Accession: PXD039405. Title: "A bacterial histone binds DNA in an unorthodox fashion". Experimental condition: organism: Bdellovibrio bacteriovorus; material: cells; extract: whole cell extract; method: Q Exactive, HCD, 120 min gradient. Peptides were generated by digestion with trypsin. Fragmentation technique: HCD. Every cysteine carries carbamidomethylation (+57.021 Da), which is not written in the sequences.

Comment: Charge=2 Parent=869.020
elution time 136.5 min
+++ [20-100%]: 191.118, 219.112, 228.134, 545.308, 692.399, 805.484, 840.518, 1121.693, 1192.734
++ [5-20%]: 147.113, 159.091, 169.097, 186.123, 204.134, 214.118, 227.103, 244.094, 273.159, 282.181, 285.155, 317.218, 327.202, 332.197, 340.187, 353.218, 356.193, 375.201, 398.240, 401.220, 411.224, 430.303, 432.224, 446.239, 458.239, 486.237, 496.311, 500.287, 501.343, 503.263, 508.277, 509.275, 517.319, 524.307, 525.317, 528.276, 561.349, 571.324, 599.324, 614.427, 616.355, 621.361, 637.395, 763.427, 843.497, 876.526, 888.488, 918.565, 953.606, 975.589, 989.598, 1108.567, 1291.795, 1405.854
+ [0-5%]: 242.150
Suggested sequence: AFINVAPALPELAILGK - 0.99
Mods: none
Chemical formula: C83H137N19O21
Monoisotopic mass: 1736.0236 Da
Bonds covered: 13 of 16
Measured neutral mass: 1736.025 Da
Order not shown by the fragments: A1-F2, P7-A8, P10-E11
Peak labels: y1 (147.113); internal AP (169.097); y2-18 (186.123); a2 (191.118); y2 (204.134); internal NV (214.118); b2 (219.112); internal PE (227.103); internal IN (228.134); internal PAL (282.181); internal NVA (285.155); y3 (317.218); internal INV (327.202); b3 (332.197); internal LPE (340.187); internal APAL (353.218); internal FIN (375.201); internal INVA (398.240); internal ALPE (411.224); y4 (430.303); b4 (446.239); y5 (501.343); internal PALPE (508.277); internal PELAI (524.307); b5-17 (528.276); b5 (545.308); y11^2+ (561.349); b6-17 (599.324); y6 (614.427); internal PALPEL (621.361); y13-18^2+ (637.395); y8 (840.518); y9 (953.606); y11 (1121.693); y12 (1192.734); y13 (1291.795); y14 (1405.854)